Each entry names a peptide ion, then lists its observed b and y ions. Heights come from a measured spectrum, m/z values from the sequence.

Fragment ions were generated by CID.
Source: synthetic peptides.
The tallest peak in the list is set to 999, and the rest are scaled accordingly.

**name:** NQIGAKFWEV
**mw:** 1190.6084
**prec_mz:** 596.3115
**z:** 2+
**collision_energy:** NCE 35
| m/e | abundance | assignment |
| --- | --- | --- |
| 243.109 | 290 | b2 |
| 247.129 | 50 | y2 |
| 356.193 | 280 | b3 |
| 380.211 | 10 | b7^2+ |
| 390.208 | 30 | y6^2+ |
| 413.214 | 30 | b4 |
| 433.208 | 40 | y3 |
| 473.251 | 30 | b8^2+ |
| 475.261 | 20 | y8^2+ |
| 484.251 | 180 | b5 |
| 537.772 | 999 | b9^2+ |
| 539.290 | 60 | y9^2+ |
| 580.277 | 160 | y4 |
| 612.346 | 40 | b6 |
| 708.372 | 100 | y5 |
| 759.415 | 70 | b7 |
| 779.409 | 60 | y6 |
| 836.430 | 539 | y7 |
| 945.494 | 250 | b8 |
| 949.514 | 440 | y8 |
| 1074.537 | 100 | b9 |

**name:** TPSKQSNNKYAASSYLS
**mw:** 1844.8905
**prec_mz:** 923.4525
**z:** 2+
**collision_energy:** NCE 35
| m/e | abundance | assignment |
| --- | --- | --- |
| 414.235 | 20 | b4 |
| 542.293 | 30 | b5 |
| 556.261 | 10 | y5 |
| 574.788 | 20 | b10^2+ |
| 610.307 | 10 | b11^2+ |
| 627.298 | 20 | y6 |
| 629.325 | 20 | b6 |
| 645.826 | 30 | b12^2+ |
| 689.341 | 70 | b13^2+ |
| 698.336 | 20 | y7 |
| 732.857 | 60 | b14^2+ |
| 743.368 | 30 | b7 |
| 780.886 | 30 | y14^2+ |
| 814.389 | 300 | b15^2+ |
| 824.402 | 90 | y15^2+ |
| 857.411 | 120 | b8 |
| 861.399 | 140 | y8 |
| 870.931 | 999 | b16^2+ |
| 872.929 | 40 | y16^2+ |
| 985.506 | 70 | b9 |
| 989.494 | 30 | y9 |
| 1103.537 | 20 | y10 |
| 1148.569 | 70 | b10 |
| 1217.580 | 20 | y11 |
| 1219.607 | 100 | b11 |
| 1290.644 | 120 | b12 |
| 1304.612 | 40 | y12 |
| 1377.676 | 30 | b13 |
| 1432.670 | 20 | y13 |

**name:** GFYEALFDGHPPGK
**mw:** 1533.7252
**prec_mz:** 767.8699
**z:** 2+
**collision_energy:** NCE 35
| m/e | abundance | assignment |
| --- | --- | --- |
| 301.187 | 110 | y3 |
| 368.160 | 40 | b3 |
| 398.240 | 789 | y4 |
| 484.253 | 10 | y9^2+ |
| 497.203 | 30 | b4 |
| 519.772 | 30 | y10^2+ |
| 535.299 | 30 | y5 |
| 568.240 | 100 | b5 |
| 569.254 | 20 | b10^2+ |
| 584.293 | 50 | y11^2+ |
| 592.320 | 250 | y6 |
| 665.825 | 150 | y12^2+ |
| 666.306 | 100 | b12^2+ |
| 681.324 | 170 | b6 |
| 694.817 | 10 | b13^2+ |
| 707.347 | 270 | y7 |
| 739.359 | 70 | y13^2+ |
| 828.393 | 90 | b7 |
| 854.416 | 539 | y8 |
| 943.420 | 90 | b8 |
| 967.500 | 290 | y9 |
| 1000.441 | 30 | b9 |
| 1038.537 | 230 | y10 |
| 1137.500 | 999 | b10 |
| 1167.579 | 80 | y11 |
| 1234.553 | 80 | b11 |
| 1330.643 | 20 | y12 |
| 1331.605 | 20 | b12 |
| 1388.627 | 30 | b13 |

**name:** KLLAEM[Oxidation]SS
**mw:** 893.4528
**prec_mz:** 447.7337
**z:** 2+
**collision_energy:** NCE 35
| m/e | abundance | assignment |
| --- | --- | --- |
| 193.082 | 187 | y2 |
| 242.186 | 187 | b2 |
| 340.117 | 687 | y3 |
| 351.696 | 187 | b6^2+ |
| 355.270 | 999 | b3 |
| 395.212 | 312 | b7^2+ |
| 426.307 | 812 | b4 |
| 469.160 | 437 | y4 |
| 540.197 | 874 | y5 |
| 555.350 | 812 | b5 |
| 653.281 | 250 | y6 |
| 702.385 | 624 | b6 |
| 789.417 | 500 | b7 |

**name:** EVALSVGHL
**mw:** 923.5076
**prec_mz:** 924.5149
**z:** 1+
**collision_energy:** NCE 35
| m/e | abundance | assignment |
| --- | --- | --- |
| 269.161 | 70 | y2 |
| 326.182 | 280 | y3 |
| 413.239 | 10 | b4 |
| 425.251 | 240 | y4 |
| 500.271 | 30 | b5 |
| 512.283 | 360 | y5 |
| 599.340 | 40 | b6 |
| 625.367 | 200 | y6 |
| 656.361 | 50 | b7 |
| 696.404 | 260 | y7 |
| 793.420 | 999 | b8 |
| 795.472 | 80 | y8 |

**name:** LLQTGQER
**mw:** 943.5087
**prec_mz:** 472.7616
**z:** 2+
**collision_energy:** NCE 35
| m/e | abundance | assignment |
| --- | --- | --- |
| 175.119 | 60 | y1 |
| 227.175 | 420 | b2 |
| 304.162 | 90 | y2 |
| 355.234 | 300 | b3 |
| 359.678 | 889 | y6^2+ |
| 416.220 | 120 | y7^2+ |
| 432.220 | 70 | y3 |
| 456.282 | 270 | b4 |
| 489.242 | 450 | y4 |
| 513.303 | 30 | b5 |
| 590.289 | 849 | y5 |
| 641.362 | 20 | b6 |
| 718.348 | 999 | y6 |
| 770.404 | 40 | b7 |
| 831.432 | 30 | y7 |

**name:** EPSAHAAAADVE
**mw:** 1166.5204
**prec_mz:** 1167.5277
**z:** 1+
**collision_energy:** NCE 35
| m/e | abundance | assignment |
| --- | --- | --- |
| 504.230 | 250 | y5 |
| 522.231 | 30 | b5 |
| 575.267 | 230 | y6 |
| 593.268 | 70 | b6 |
| 646.304 | 260 | y7 |
| 664.305 | 90 | b7 |
| 735.342 | 130 | b8 |
| 783.363 | 130 | y8 |
| 806.379 | 330 | b9 |
| 854.400 | 90 | y9 |
| 921.406 | 410 | b10 |
| 941.432 | 200 | y10 |
| 1020.474 | 999 | b11 |
| 1038.485 | 360 | y11 |

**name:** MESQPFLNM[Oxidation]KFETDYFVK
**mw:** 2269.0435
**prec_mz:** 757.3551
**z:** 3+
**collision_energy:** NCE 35
| m/e | abundance | assignment |
| --- | --- | --- |
| 261.090 | 70 | b2 |
| 348.122 | 20 | b3 |
| 476.181 | 40 | b4 |
| 524.753 | 10 | y8^2+ |
| 556.313 | 50 | y4 |
| 588.800 | 20 | y9^2+ |
| 611.783 | 20 | b10^2+ |
| 662.318 | 40 | y10^2+ |
| 671.340 | 30 | y5 |
| 685.318 | 20 | b11^2+ |
| 719.340 | 110 | y11^2+ |
| 720.302 | 70 | b6 |
| 749.839 | 80 | b12^2+ |
| 772.388 | 40 | y6 |
| 775.882 | 20 | y12^2+ |
| 833.386 | 30 | b7 |
| 849.416 | 50 | y13^2+ |
| 857.876 | 40 | b14^2+ |
| 897.942 | 999 | y14^2+ |
| 901.430 | 40 | y7 |
| 939.408 | 20 | b15^2+ |
| 947.429 | 10 | b8 |
| 961.971 | 30 | y15^2+ |
| 1005.487 | 709 | y16^2+ |
| 1048.499 | 30 | y8 |
| 1062.476 | 30 | b17^2+ |
| 1070.009 | 140 | y17^2+ |

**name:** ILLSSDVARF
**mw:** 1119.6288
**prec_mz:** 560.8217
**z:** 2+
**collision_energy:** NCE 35
| m/e | abundance | assignment |
| --- | --- | --- |
| 227.175 | 370 | b2 |
| 322.187 | 90 | y2 |
| 340.259 | 120 | b3 |
| 393.224 | 120 | y3 |
| 427.292 | 70 | b4 |
| 447.738 | 160 | y8^2+ |
| 478.282 | 599 | b9^2+ |
| 492.293 | 70 | y4 |
| 504.280 | 40 | y9^2+ |
| 514.324 | 30 | b5 |
| 607.320 | 130 | y5 |
| 629.350 | 40 | b6 |
| 694.352 | 240 | y6 |
| 728.419 | 50 | b7 |
| 781.384 | 589 | y7 |
| 799.456 | 50 | b8 |
| 894.468 | 999 | y8 |
| 955.557 | 90 | b9 |
| 1007.552 | 40 | y9 |

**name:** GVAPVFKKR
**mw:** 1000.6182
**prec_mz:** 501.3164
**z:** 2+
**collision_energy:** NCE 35
| m/e | abundance | assignment |
| --- | --- | --- |
| 157.097 | 50 | b2 |
| 175.119 | 90 | y1 |
| 228.134 | 60 | b3 |
| 289.692 | 20 | y4^2+ |
| 303.214 | 50 | y2 |
| 325.187 | 10 | b4 |
| 339.227 | 30 | y5^2+ |
| 387.753 | 999 | y6^2+ |
| 414.261 | 80 | b8^2+ |
| 423.271 | 739 | y7^2+ |
| 424.255 | 350 | b5 |
| 431.309 | 70 | y3 |
| 472.806 | 30 | y8^2+ |
| 571.324 | 50 | b6 |
| 578.377 | 220 | y4 |
| 677.446 | 70 | y5 |
| 699.419 | 10 | b7 |
| 774.498 | 360 | y6 |
| 827.514 | 70 | b8 |
| 845.536 | 80 | y7 |

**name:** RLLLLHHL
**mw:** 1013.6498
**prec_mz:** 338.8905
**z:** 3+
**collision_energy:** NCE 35
| m/e | abundance | assignment |
| --- | --- | --- |
| 132.102 | 80 | y1 |
| 203.614 | 100 | y3^2+ |
| 248.684 | 10 | b4^2+ |
| 260.156 | 280 | y4^2+ |
| 269.161 | 220 | y2 |
| 270.192 | 190 | b2 |
| 305.226 | 30 | b5^2+ |
| 316.698 | 190 | y5^2+ |
| 373.755 | 50 | b6^2+ |
| 383.277 | 999 | b3 |
| 406.220 | 729 | y3 |
| 429.782 | 10 | y7^2+ |
| 442.285 | 669 | b7^2+ |
| 496.361 | 869 | b4 |
| 519.304 | 549 | y4 |
| 609.445 | 60 | b5 |
| 632.388 | 70 | y5 |
| 746.504 | 60 | b6 |

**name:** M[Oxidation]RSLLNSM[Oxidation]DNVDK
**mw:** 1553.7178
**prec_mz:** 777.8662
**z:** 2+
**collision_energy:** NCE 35
| m/e | abundance | assignment |
| --- | --- | --- |
| 475.251 | 666 | y4 |
| 617.344 | 333 | b5 |
| 704.813 | 333 | b12^2+ |
| 731.387 | 500 | b6 |
| 737.313 | 999 | y6 |
| 1080.481 | 666 | b9 |
| 1293.593 | 333 | b11 |
| 1408.620 | 333 | b12 |

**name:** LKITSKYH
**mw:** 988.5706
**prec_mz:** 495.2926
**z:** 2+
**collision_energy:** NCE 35
| m/e | abundance | assignment |
| --- | --- | --- |
| 156.077 | 60 | y1 |
| 242.186 | 310 | b2 |
| 319.140 | 80 | y2 |
| 336.226 | 50 | b6^2+ |
| 355.270 | 220 | b3 |
| 374.703 | 30 | y6^2+ |
| 417.758 | 20 | b7^2+ |
| 438.751 | 260 | y7^2+ |
| 447.235 | 40 | y3 |
| 456.318 | 80 | b4 |
| 534.267 | 140 | y4 |
| 543.350 | 10 | b5 |
| 635.315 | 480 | y5 |
| 671.445 | 60 | b6 |
| 748.399 | 999 | y6 |
| 834.508 | 100 | b7 |
| 876.494 | 20 | y7 |

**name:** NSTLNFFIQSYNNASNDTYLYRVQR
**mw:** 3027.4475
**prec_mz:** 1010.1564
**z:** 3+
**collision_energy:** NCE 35
| m/e | abundance | assignment |
| --- | --- | --- |
| 361.209 | 10 | y5^2+ |
| 416.214 | 10 | b4 |
| 417.751 | 20 | y6^2+ |
| 499.283 | 20 | y7^2+ |
| 530.257 | 20 | b5 |
| 549.806 | 50 | y8^2+ |
| 607.320 | 30 | y9^2+ |
| 664.341 | 40 | y10^2+ |
| 677.325 | 50 | b6 |
| 707.857 | 100 | y11^2+ |
| 721.410 | 10 | y5 |
| 743.376 | 70 | y12^2+ |
| 800.397 | 100 | y13^2+ |
| 824.394 | 50 | b7 |
| 834.494 | 30 | y6 |
| 857.419 | 230 | y14^2+ |
| 937.478 | 360 | b8 |
| 938.950 | 220 | y15^2+ |
| 982.466 | 699 | y16^2+ |
| 1046.496 | 789 | y17^2+ |
| 1065.536 | 30 | b9 |
| 1098.605 | 50 | y8 |
| 1103.038 | 669 | y18^2+ |
| 1152.568 | 20 | b10 |
| 1176.572 | 999 | y19^2+ |
| 1213.632 | 10 | y9 |
| 1250.106 | 549 | y20^2+ |
| 1307.128 | 869 | y21^2+ |
| 1314.112 | 20 | b22^2+ |
| 1315.632 | 20 | b11 |
| 1363.646 | 430 | b23^2+ |
| 1414.707 | 190 | y11 |
| 1427.675 | 10 | b24^2+ |
| 1429.675 | 20 | b12 |